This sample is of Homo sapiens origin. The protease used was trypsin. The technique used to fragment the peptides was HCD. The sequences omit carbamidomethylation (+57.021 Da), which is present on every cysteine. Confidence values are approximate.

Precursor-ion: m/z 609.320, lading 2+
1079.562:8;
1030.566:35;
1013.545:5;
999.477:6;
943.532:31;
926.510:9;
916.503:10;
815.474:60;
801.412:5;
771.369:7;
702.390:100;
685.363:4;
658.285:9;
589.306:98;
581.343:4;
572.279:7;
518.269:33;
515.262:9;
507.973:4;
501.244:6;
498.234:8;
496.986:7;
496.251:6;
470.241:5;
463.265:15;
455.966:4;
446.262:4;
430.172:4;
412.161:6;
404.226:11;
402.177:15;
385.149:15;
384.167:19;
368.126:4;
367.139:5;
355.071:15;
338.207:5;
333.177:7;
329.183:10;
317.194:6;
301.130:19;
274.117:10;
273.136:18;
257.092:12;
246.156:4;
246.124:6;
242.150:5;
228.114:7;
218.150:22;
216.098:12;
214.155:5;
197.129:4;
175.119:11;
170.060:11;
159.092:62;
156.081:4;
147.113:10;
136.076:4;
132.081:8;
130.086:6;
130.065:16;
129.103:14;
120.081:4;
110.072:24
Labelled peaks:
- 175.119: y1
- 246.156: y2
- 317.194: y3
- 404.226: y4
- 518.269: y5
- 589.306: y6
- 702.390: y7
- 815.474: y8
- 943.532: y9
- 1030.566: y10
- 274.117: b2
- 402.177: b3
- 515.262: b4
- 501.244: y5-NH3
- 572.279: y6-NH3
- 685.363: y7-NH3
- 926.510: y9-NH3
- 463.265: y9-H2O^2
- 1013.545: y10-NH3
- 384.167: b3-H2O
- 385.149: b3-NH3
- 498.234: b4-NH3
- 246.124: a2
- 214.155: QL-CO internal
- 216.098: SQ internal
- 242.150: QL internal
- 329.183: SQL internal
- 159.092: immonium W
Suggested sequence: WSQLLANSAAR via the M+1 peak
Confidence: very likely
Chemical formula: C53H85N17O16 | Theoretical neutral mass: 1215.6360 Da | Explained intensity: 66% | From protein: Spectrin alpha chain, non-erythrocytic 1 (SPTAN1, Q13813) | Residues: 2065-2075 | Neutral mass: 1216.625 Da (M+1 peak)